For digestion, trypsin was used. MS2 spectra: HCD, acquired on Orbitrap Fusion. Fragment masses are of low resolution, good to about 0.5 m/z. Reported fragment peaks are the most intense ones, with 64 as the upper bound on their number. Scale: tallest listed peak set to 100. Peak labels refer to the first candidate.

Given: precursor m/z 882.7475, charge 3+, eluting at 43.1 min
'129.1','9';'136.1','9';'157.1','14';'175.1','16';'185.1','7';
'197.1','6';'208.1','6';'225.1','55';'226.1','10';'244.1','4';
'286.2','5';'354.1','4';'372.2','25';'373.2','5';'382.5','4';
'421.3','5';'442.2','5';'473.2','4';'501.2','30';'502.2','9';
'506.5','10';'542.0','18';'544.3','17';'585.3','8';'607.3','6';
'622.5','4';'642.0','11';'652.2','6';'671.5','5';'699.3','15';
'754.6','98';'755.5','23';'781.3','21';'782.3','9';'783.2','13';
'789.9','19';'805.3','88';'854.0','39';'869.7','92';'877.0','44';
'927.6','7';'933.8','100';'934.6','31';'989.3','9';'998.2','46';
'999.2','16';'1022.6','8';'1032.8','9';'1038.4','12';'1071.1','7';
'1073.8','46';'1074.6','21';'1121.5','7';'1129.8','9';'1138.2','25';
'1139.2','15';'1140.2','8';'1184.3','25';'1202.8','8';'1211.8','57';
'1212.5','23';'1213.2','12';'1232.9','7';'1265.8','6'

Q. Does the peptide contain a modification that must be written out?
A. Yes. Modification entry: trioxidation on C5.

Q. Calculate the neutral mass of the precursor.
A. (m/z − 1.00728) × 3 = 2645.221 Da.

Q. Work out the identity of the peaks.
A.
- 175.1: y1 +R
- 421.3: y3 +VF
- 607.3: y5 +GE
- 506.5: y8(2+) +FTR
- 542.0: y9(2+) +A
- 642.0: y11(2+) +SL
- 754.6: y13(2+) +PQ
- 805.3: y14(2+) +T
- 869.7: y15(2+) +E
- 933.8: y16(2+) +K
- 998.2: y17(2+) +E
- 1073.8: y18(2+) +C(+47.98)
- 1138.2: y19(2+) +E
- 1211.8: y20(2+) +F
- 854.0: y21(3+) +H
- 225.1: b2 +SH
- 372.2: b3 +F
- 501.2: b4 +E
- 652.2: b5 +C(+47.98)
- 781.3: b6 +E
- 1038.4: b8 +KE
- 783.2: b13(2+)
- 157.1: y1-H2O
- 208.1: b2-NH3
- 354.1: b3-H2O
- 1121.5: b9-H2O
- 197.1: a2
- 473.2: a4
- 877.0: precursor-H2O(3+)
- 373.2: b3 isotope
- 502.2: b4 isotope
- 782.3: b6 isotope

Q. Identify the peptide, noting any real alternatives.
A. SHFEC(+47.98)EKETPQSLAFTRGEVFR
Match probability: 0.90

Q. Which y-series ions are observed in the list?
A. y1, y3, y5, y8, y9, y11, y13, y14, y15, y16, y17, y18, y19, y20 and y21.

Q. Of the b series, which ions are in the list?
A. b2, b3, b4, b5, b6, b8 and b13.

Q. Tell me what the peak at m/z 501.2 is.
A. That peak, m/z 501.2, is b4: the first 4 residues (SHFE), charge 1+.